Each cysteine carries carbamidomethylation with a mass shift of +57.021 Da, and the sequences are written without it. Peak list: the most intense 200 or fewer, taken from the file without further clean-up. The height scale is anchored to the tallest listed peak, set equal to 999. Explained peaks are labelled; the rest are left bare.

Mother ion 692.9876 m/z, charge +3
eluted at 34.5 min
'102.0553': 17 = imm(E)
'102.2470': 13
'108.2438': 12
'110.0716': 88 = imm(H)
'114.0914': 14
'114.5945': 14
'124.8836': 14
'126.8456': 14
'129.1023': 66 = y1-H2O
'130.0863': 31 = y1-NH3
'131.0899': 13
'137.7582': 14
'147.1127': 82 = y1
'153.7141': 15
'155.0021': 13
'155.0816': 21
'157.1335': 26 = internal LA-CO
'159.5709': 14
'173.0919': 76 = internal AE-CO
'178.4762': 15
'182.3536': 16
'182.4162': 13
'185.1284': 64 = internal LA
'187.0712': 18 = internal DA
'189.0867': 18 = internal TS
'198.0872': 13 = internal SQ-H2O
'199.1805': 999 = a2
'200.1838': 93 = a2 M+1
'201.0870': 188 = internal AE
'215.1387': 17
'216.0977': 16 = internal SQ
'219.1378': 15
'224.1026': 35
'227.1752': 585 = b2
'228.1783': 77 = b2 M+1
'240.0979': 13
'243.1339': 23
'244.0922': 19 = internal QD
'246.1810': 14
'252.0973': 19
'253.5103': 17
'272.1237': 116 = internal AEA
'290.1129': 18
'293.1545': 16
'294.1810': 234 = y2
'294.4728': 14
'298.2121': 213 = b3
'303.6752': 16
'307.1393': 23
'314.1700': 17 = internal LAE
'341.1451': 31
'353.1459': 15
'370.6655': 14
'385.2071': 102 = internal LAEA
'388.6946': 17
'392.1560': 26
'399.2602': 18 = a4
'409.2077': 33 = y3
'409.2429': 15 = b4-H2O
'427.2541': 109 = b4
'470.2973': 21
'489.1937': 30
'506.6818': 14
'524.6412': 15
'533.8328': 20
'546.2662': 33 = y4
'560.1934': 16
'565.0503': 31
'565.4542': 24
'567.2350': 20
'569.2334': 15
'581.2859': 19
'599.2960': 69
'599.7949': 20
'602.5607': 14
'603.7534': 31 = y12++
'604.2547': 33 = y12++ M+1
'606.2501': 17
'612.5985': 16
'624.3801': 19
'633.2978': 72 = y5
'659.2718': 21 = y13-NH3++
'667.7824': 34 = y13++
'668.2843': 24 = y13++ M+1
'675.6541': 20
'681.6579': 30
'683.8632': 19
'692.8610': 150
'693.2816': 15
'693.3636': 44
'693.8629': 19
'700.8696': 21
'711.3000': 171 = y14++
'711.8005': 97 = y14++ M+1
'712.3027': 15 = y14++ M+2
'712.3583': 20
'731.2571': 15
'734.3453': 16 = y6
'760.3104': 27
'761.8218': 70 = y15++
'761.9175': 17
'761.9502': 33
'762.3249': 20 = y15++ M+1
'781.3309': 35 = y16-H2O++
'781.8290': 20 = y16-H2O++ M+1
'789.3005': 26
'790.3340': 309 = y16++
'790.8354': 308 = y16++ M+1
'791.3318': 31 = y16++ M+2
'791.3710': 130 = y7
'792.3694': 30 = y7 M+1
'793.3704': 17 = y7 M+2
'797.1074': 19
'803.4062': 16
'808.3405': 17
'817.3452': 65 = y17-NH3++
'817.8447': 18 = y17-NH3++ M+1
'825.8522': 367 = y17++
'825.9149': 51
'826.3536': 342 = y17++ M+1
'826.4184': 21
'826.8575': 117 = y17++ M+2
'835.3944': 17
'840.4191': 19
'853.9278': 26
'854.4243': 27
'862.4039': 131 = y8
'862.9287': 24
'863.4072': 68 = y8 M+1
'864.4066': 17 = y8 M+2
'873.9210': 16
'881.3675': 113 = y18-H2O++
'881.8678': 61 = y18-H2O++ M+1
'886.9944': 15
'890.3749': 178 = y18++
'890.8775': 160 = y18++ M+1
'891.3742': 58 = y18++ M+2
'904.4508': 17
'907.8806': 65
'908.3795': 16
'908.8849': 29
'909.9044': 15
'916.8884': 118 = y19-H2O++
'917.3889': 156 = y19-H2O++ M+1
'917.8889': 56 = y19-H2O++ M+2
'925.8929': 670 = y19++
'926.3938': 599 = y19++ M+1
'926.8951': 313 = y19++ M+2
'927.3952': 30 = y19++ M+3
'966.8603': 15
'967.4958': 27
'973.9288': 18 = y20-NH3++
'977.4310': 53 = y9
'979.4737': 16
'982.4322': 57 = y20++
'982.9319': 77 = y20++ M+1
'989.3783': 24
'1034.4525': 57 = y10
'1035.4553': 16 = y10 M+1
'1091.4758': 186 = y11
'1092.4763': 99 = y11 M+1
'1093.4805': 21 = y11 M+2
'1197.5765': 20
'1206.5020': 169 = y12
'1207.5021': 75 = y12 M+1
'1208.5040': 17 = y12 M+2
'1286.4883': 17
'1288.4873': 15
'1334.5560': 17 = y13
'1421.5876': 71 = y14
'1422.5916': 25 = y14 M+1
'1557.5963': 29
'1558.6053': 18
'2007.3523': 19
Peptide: LLAEAGTSQDGGDAGTSHDFK (prob. 0.99)
Intensity explained: 82% | Source protein: Zinc finger and BTB domain-containing protein 10 (ZBTB10, Q96DT7) | Location: 640-660 | Organism: Homo sapiens | Order not shown by the fragments: none

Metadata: This sample is of Homo sapiens origin. Recorded for this sample: strain: U2OS; material: cells; extract: SUMO-modified peptides enriched; method: Q Exactive HF, fractionated; fraction: fraction 1. The peptide ions were fragmented by HCD.